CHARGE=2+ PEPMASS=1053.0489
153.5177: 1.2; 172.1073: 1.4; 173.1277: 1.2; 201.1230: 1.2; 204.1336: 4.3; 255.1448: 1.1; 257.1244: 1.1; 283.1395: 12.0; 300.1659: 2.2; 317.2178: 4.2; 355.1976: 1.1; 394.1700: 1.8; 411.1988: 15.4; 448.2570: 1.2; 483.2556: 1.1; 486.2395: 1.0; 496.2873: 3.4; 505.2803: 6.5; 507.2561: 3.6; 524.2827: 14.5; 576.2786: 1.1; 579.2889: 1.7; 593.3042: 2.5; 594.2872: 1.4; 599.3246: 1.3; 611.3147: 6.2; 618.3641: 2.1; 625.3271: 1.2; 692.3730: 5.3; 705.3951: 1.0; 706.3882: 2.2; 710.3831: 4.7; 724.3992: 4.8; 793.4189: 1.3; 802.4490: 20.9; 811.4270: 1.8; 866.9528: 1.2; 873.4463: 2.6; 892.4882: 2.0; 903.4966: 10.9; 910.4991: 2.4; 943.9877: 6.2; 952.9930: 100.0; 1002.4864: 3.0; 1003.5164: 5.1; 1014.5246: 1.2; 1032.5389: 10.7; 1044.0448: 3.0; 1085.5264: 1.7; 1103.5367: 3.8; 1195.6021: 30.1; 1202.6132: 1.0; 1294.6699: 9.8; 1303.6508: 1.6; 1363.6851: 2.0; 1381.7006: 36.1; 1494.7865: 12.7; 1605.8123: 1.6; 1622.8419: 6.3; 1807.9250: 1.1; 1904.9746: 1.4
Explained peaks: 204.1336 -> y_2 +GK, 317.2178 -> y_3 +L, 448.2570 -> y_4 +M, 505.2803 -> y_5 +G, 618.3641 -> y_6 +L, 705.3951 -> y_7 +S, 802.4490 -> y_8 +P, 903.4966 -> y_9 +T, 1032.5389 -> y_10 +E, 1195.6021 -> y_11 +Y, 1294.6699 -> y_12 +V, 1381.7006 -> y_13 +S, 1494.7865 -> y_14 +I, 1622.8419 -> y_15 +Q, 1807.9250 -> y_17 +GQ, 1904.9746 -> y_18 +P, 952.9930 -> y_18^2+, 1003.5164 -> y_19^2+ +T, 201.1230 -> b_2 +VT, 355.1976 -> b_4 +PG, 483.2556 -> b_5 +Q, 611.3147 -> b_6 +Q, 724.3992 -> b_7 +I, 811.4270 -> b_8 +S, 910.4991 -> b_9 +V, 1202.6132 -> b_11 +YE, 1303.6508 -> b_12 +T, 1014.5246 -> y_10-18, 1363.6851 -> y_13-18, 1605.8123 -> y_15-17, 866.9528 -> y_16-18^2+, 943.9877 -> y_18-18^2+, 593.3042 -> b_6-18, 594.2872 -> b_6-17, 706.3882 -> b_7-18, 793.4189 -> b_8-18, 892.4882 -> b_9-18, 173.1277 -> a_2, 1044.0448 -> parent-18^2+, 257.1244 -> int QQ, 283.1395 -> int PGQ, 411.1988 -> int PGQQ, 486.2395 -> int PSLGM, 524.2827 -> int PGQQI, 599.3246 -> int PSLGML
ID: VTPGQQISVYETPSLGMLGK
Probability correct: 99%
Chemical formula: C93H153N23O30S | Calculated monoisotopic mass: 2104.0874 Da | Bonds covered: 18 of 19 | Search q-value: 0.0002 | Protein: Eukaryotic translation initiation factor 3 subunit B (PRT1, A0A0K3CEB3) | Residues: 312-331 | Organism: Rhodotorula toruloides | Observed mass: 2104.083 Da

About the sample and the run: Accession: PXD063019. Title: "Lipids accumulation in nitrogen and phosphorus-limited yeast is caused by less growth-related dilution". Organisms in this study: Yarrowia lipolytica and Rhodotorula toruloides. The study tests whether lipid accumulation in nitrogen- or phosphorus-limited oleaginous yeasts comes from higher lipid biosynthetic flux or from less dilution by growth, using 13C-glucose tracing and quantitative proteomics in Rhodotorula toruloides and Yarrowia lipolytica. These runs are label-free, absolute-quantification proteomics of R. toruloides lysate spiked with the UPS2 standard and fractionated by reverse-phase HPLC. Enzyme: trypsin. Fragment ions were generated by HCD.